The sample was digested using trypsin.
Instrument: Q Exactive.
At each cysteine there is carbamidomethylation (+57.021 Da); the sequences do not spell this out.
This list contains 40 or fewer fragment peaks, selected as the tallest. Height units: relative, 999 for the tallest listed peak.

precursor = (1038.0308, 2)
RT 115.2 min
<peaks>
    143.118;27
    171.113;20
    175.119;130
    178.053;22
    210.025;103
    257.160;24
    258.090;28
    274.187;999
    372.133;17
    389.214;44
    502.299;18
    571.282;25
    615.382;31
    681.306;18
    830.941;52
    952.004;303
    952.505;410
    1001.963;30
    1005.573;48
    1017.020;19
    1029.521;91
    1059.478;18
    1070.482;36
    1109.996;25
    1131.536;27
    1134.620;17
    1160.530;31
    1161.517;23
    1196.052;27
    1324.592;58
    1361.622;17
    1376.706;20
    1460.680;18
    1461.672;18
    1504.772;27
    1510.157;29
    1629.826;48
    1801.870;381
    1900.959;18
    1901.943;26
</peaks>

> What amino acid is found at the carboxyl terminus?
Arginine, i.e. R.

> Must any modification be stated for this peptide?
No, nothing to report.

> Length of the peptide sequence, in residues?
It contains 17 residues.

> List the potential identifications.
GDLERQNQEYQVLLDVR (very high)

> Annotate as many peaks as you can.
175.119: y1
257.160: y2-NH3
274.187: y2
389.214: y3
502.299: y4
571.282: b5
615.382: y5
681.306: b11++
830.941: y13++
952.004: y15++
952.505: y15++ isotope
1005.573: y8
1029.521: prec-NH3++
1070.482: b9
1134.620: y9
1376.706: y11
1460.680: b12
1461.672: b12 isotope
1504.772: y12
1801.870: b15

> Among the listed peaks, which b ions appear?
b5, b9, b11, b12 and b15.